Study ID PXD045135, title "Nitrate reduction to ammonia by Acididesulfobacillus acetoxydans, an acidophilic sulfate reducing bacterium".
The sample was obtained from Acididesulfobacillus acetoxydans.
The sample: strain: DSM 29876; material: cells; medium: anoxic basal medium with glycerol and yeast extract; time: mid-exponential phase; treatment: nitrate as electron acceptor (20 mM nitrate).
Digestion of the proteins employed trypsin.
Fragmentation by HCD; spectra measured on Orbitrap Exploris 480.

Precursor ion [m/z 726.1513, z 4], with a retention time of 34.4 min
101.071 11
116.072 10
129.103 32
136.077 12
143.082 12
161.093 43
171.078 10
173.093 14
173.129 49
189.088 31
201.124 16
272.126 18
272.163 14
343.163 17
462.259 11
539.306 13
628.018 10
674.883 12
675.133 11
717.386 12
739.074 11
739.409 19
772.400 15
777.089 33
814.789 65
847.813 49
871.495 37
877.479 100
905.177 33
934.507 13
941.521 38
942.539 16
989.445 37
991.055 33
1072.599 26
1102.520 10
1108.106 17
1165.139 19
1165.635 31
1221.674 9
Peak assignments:
| m/z | ion |
|---|---|
| 539.306 | y4 |
| 462.259 | y7²⁺ |
| 772.400 | y13²⁺ |
| 877.479 | y15²⁺ |
| 941.521 | y16²⁺ |
| 628.018 | y16³⁺ |
| 991.055 | y17²⁺ |
| 1072.599 | y18²⁺ |
| 1108.106 | y19²⁺ |
| 739.074 | y19³⁺ |
| 1165.139 | y20²⁺ |
| 777.089 | y20³⁺ |
| 1221.674 | y21²⁺ |
| 814.789 | y21³⁺ |
| 847.813 | y22³⁺ |
| 871.495 | y23³⁺ |
| 905.177 | y24³⁺ |
| 189.088 | b2 |
| 171.078 | b2-H2O |
| 272.126 | b3-H2O |
| 343.163 | b4-H2O |
| 161.093 | a2 |
| 143.082 | int(AA) |
| 173.093 | int(TA) |
| 272.163 | int(TAV) |
| 136.077 | immonium Y |
| 739.409 | y19³⁺ iso1 |
| 1165.635 | y20²⁺ iso1 |
Assignment: TSTAVLNAYVKPIAASYIDRLDNHLR
Confidence: 99%
Other contenders: none found
Chemical formula: C129H209N37O39; Theoretical neutral mass: 2900.5508 Da; Precursor error: +8.7 ppm; Share of listed intensity explained: 76%; Bond coverage: 13 of 25; From protein: Hydantoin utilization protein A (DEACI_1481, A0A8S0W2N5); Residues: 197-222; Protein's organism: Acididesulfobacillus acetoxydans; Observed mass: 2900.576 Da; Residues the ladder does not order: T1-S2, P12-I13, A14-D19, R20-D22, N23-R26